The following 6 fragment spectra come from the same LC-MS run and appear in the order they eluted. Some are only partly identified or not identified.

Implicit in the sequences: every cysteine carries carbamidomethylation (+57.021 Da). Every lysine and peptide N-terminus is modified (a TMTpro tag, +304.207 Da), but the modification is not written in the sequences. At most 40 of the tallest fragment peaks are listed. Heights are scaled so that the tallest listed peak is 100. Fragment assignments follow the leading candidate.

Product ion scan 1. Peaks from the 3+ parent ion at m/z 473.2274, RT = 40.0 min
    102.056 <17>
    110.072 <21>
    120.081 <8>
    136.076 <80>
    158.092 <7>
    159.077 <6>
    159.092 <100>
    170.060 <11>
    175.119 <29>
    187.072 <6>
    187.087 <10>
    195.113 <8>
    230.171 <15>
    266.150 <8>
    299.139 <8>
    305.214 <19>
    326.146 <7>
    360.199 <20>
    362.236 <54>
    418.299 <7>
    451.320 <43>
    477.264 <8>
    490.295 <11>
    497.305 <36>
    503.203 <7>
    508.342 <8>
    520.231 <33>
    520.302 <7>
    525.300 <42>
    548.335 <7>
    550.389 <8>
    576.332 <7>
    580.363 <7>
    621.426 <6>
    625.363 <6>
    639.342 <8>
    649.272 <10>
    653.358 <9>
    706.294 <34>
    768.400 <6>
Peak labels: 102.056 is immonium E | 136.076 is immonium Y | 158.092 is y1-17 | 159.077 is GE-28 internal | 159.092 is immonium W | 175.119 is y1 | 187.072 is GE internal | 305.214 is tag ion | 360.199 is y3 | 362.236 is b1 | 497.305 is a2 | 503.203 is y4-17 | 520.231 is y4 | 525.300 is b2 | 649.272 is y5 | 706.294 is y6 | 768.400 is b4
First choice: GYWGECGQR selected as M+1, probability 0.99

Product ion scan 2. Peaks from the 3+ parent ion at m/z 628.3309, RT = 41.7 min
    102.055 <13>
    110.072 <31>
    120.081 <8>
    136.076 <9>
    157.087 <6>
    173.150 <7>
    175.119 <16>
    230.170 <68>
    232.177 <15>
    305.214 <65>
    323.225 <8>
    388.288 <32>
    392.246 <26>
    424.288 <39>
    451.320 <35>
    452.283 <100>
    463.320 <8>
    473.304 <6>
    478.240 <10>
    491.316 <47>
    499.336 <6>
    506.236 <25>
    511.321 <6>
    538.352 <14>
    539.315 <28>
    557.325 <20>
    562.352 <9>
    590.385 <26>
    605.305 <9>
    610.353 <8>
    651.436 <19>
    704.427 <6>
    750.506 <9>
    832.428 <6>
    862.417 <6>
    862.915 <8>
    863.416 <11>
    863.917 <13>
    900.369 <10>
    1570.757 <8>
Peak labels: 102.055 is immonium E | 120.081 is immonium F | 175.119 is y1 | 305.214 is tag ion | 900.369 is y7
First choice: EKDEMFASCR selected as M+2, probability 0.30 / SVCSSWQFGSK selected as M+2, probability 0.15
The evidence is split between these peptides.

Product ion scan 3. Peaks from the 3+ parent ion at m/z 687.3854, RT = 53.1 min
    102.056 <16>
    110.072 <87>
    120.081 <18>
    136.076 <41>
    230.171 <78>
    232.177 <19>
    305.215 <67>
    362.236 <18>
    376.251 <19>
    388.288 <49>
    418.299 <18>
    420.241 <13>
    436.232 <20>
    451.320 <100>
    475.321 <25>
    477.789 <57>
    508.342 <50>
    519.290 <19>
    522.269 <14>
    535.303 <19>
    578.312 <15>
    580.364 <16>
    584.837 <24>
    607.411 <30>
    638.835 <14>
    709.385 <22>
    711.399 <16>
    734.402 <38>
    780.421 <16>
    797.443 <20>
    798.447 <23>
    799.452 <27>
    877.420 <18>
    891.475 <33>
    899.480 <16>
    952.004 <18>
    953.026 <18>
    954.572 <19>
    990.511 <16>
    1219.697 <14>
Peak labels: 102.056 is immonium E | 120.081 is immonium F | 305.215 is tag ion | 362.236 is b1 | 451.320 is y1 | 475.321 is b2 | 477.789 is y5(2+) | 535.303 is y6(2+) | 584.837 is y7(2+) | 891.475 is b6 | 954.572 is y5
First choice: GLTAEDVN(+0.98)EAFRK selected as M+1, probability 0.90

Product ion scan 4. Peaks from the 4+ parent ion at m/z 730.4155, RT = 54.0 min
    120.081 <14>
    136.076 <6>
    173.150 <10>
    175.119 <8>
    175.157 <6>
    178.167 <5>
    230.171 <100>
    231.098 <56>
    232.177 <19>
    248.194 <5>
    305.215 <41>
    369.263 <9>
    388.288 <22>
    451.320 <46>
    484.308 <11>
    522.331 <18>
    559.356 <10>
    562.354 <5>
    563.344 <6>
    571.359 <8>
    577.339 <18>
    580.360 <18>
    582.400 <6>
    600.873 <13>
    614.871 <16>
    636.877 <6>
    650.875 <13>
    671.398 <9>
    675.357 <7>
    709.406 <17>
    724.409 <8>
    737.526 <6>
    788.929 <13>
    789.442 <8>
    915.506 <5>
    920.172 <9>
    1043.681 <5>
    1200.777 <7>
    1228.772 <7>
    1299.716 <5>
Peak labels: 120.081 is immonium F | 305.215 is tag ion | 369.263 is b1(2+) | 451.320 is y1 | 484.308 is b3(2+) | 562.354 is y2-18 | 571.359 is y4(2+) | 577.339 is b5(2+) | 580.360 is y2 | 650.875 is b6(2+) | 671.398 is y6(2+) | 709.406 is y3 | 724.409 is b7(2+) | 788.929 is b8(2+)
First choice: KTEGEFFEAEKEEK selected as M+1, probability 0.99

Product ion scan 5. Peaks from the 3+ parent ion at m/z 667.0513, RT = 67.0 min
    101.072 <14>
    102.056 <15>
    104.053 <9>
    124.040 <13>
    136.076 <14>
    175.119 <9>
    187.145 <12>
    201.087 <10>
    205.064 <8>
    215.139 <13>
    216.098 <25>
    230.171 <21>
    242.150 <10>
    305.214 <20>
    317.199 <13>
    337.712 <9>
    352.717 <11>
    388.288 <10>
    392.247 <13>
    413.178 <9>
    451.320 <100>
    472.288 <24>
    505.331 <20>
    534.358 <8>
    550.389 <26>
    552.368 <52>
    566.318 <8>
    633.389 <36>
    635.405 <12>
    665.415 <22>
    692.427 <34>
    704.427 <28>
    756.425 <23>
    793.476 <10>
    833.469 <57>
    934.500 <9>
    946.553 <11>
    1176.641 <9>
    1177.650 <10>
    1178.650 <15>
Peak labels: 101.072 is immonium Q | 102.056 is immonium E | 104.053 is immonium M | 201.087 is AE internal | 242.150 is LQ internal | 305.214 is tag ion | 392.247 is b1 | 451.320 is y1 | 505.331 is b2 | 550.389 is y2 | 633.389 is b3 | 665.415 is y3 | 704.427 is b4 | 793.476 is y4 | 833.469 is b5 | 946.553 is b6
First choice: SLQAELQMQDVK selected as M+1, probability 0.90

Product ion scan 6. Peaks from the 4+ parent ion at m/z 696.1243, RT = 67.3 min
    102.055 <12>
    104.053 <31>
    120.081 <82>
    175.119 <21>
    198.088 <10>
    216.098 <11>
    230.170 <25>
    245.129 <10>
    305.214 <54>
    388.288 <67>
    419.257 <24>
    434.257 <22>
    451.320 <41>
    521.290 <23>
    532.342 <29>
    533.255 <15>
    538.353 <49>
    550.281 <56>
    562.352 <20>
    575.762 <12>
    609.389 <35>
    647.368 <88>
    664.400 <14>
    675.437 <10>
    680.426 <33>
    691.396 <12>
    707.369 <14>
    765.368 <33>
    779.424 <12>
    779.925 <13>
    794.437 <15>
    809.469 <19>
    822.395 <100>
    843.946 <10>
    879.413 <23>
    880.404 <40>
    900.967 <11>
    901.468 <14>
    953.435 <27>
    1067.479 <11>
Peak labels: 102.055 is immonium E | 104.053 is immonium M | 305.214 is tag ion | 434.257 is b1 | 451.320 is y1 | 521.290 is b2 | 538.353 is y2 | 609.389 is y3 | 675.437 is EKI internal | 680.426 is y4 | 691.396 is EEK internal | 707.369 is b3 | 809.469 is y5 | 822.395 is b4 | 953.435 is b5 | 1067.479 is b6
First choice: ESWDMNTEEKIEAASK selected as M+1, probability 0.99

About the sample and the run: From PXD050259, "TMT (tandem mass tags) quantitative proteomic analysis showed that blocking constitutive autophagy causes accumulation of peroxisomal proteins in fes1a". The sample was obtained from Arabidopsis thaliana. Conditions of this sample: material: seedlings; medium: MS solid medium. The peptides come from proteins digested with trypsin. The mass spectrometer used was Q Exactive HF, with HCD as the fragmentation method.